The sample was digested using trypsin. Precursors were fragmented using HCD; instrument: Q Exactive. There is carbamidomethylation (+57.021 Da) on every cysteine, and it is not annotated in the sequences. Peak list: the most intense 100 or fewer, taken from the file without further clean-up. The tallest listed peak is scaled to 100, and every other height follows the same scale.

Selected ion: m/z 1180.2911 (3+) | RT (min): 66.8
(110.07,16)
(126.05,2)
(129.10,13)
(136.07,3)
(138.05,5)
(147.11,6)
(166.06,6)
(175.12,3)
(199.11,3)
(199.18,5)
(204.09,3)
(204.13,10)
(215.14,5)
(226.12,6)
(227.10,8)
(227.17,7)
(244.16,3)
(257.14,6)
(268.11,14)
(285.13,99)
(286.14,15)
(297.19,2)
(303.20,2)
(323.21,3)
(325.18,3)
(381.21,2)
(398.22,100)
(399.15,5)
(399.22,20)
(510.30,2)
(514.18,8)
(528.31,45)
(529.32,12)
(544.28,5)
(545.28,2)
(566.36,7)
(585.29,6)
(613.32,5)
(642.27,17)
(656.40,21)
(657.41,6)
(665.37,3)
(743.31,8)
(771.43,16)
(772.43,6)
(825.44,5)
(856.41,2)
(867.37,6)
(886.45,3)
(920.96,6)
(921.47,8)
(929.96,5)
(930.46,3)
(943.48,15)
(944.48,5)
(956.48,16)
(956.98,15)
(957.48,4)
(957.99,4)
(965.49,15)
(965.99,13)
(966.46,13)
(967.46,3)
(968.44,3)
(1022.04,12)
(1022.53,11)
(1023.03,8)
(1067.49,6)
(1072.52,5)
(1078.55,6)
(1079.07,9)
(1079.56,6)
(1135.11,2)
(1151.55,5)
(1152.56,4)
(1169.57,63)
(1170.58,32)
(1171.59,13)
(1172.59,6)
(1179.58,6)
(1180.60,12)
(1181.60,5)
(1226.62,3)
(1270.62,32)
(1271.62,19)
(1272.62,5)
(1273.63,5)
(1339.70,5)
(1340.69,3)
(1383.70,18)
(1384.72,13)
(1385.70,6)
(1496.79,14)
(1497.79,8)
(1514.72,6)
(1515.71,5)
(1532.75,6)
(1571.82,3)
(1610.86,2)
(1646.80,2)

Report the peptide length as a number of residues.
The peptide is 34 residues long.

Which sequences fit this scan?
* FHLPGIRQGYGLTETTSAILITPEGDDKPGAVGK | 99%

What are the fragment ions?
  147.11 y1 +K
  204.13 y2 +G
  303.20 y3 +V
  528.31 y6 +PGA
  656.40 y7 +K
  771.43 y8 +D
  943.48 y10 +GD
  1072.52 y11 +E
  1169.57 y12 +P
  585.29 y12^2
  1270.62 y13 +T
  1383.70 y14 +I
  1496.79 y15 +L
  285.13 b2 +FH
  398.22 b3 +L
  665.37 b6 +PGI
  965.49 b18^2
  1022.04 b19^2 +I
  1135.11 b21^2 +LI
  129.10 y1-H2O
  920.96 b17-H2O^2
  921.47 b17-NH3^2
  956.48 b18-H2O^2
  257.14 a2
  199.11 int(TP)
  199.18 int(IL-CO)
  215.14 int(LT)
  226.12 int(PGA)
  227.10 int(PE)
  227.17 int(IL)
  325.18 int(PGAV)
  399.15 int(PEGD)
  514.18 int(PEGDD)
  642.27 int(PEGDDK)
  110.07 immonium H
  136.07 immonium Y
  286.14 b2+i
  399.22 b3+i
  529.32 y6+i
  657.41 y7+i
  772.43 y8+i
  944.48 y10+i
  956.98 b18-H2O^2+i
  957.48 b18-H2O^2+2i
  957.99 b18-H2O^2+3i
  965.99 b18^2+i
  1170.58 y12+i
  1171.59 y12+2i
  1172.59 y12+3i
  1271.62 y13+i
  1272.62 y13+2i
  1273.63 y13+3i
  1497.79 y15+i

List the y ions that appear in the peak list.
y1, y2, y3, y6, y7, y8, y10, y11, y12, y13, y14 and y15.

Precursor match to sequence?
That is an error of +1.3 ppm, since the calculated m/z is 1180.2895.